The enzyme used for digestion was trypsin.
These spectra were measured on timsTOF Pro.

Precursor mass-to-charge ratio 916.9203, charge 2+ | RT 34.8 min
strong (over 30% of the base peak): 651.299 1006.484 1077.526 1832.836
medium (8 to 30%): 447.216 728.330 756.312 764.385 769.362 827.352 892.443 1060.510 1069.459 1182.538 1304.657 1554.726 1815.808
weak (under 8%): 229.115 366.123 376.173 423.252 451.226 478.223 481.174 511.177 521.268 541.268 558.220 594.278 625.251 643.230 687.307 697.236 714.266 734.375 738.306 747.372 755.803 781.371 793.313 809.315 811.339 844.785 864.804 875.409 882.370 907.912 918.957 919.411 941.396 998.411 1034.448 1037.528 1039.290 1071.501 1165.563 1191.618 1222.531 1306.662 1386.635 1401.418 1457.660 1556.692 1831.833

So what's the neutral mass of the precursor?
1831.826 Da. Working: subtract the proton mass 1.00728 from the m/z, then multiply by 2.

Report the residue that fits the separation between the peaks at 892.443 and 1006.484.
Observed 114.041, residue mass 114.043, matched to asparagine (N).

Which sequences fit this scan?
#1 DYSYNLANQLGFADNK (99%)

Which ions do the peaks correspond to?
1832.836 (precursor), 1077.526 (y10), 1006.484 (y9), 651.299 (y6), 1304.657 (y12), 764.385 (y7), 756.312 (b6), 892.443 (y8), 827.352 (b7), 447.216 (y4), 1182.538 (b10), 769.362 (y14-NH3 2+), 1060.510 (y10-NH3), 1069.459 (b9), 1554.726 (y14), 511.177 (b4-H2O), 366.123 (b3), 594.278 (y5), 1386.635 (b12), 643.230 (b5), 738.306 (b6-H2O), 941.396 (b8), 376.173 (y3), 478.223 (int. SYNL), 1457.660 (b13), 747.372 (y7-NH3), 734.375 (y13 2+), 907.912 (precursor-H2O 2+), 1222.531 (b11-NH3), 875.409 (y8-NH3)

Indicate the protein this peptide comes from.
Citrate synthase (PDIGIT_LOCUS4129, A0A9W4UB99), residues 238 to 253.

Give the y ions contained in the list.
y3, y4, y5, y6, y7, y8, y9, y10, y12, y13 and y14.

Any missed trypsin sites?
None present.

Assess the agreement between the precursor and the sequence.
The calculated m/z equals 916.9261; accordingly, the error equals -6.4 ppm.